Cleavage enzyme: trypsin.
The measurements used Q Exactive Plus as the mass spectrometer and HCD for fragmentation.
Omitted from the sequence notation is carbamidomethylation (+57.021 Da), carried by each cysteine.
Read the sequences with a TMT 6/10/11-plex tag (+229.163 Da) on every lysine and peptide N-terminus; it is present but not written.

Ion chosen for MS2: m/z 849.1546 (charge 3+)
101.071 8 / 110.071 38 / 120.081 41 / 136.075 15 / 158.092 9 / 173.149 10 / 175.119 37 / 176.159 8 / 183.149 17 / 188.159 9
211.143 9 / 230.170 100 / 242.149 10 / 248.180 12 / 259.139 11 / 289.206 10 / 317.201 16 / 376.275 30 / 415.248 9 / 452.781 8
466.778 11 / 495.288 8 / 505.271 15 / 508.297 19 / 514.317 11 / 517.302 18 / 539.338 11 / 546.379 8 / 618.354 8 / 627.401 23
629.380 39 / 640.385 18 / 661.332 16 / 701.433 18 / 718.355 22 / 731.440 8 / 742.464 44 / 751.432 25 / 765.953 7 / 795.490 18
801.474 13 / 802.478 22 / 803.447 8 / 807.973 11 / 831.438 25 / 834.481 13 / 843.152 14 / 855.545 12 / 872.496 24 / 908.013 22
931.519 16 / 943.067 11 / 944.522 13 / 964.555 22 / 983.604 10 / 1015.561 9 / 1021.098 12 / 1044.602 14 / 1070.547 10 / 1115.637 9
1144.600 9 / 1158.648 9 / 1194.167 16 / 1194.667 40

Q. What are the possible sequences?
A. SGGTEGLLAEKLEALITQTR
P(correct): 0.99

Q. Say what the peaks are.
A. 230.170: tag ion | 175.119: y1 | 831.438: b7 | 751.432: b11^2 | 872.496: b13^2 | 802.478: y7 | 718.355: b6 | 964.555: b15^2 | 908.013: b14^2 | 701.433: y10^2 | 317.201: b1 | 661.332: b5 | 931.519: y8 | 505.271: y4 | 1044.602: y9 | 843.152: precursor-H2O^3 | 944.522: b8 | 801.474: y12^2 | 1021.098: b16^2 | 259.139: y2-NH3 | 807.973: b12^2 | 943.067: y15^2 | 289.206: a1 | 1144.600: b10 | 1015.561: b9 | 158.092: y1-NH3 | 618.354: y5 | 803.447: a7 | 731.440: y6 | 101.071: imm(Q) | 765.953: y11^2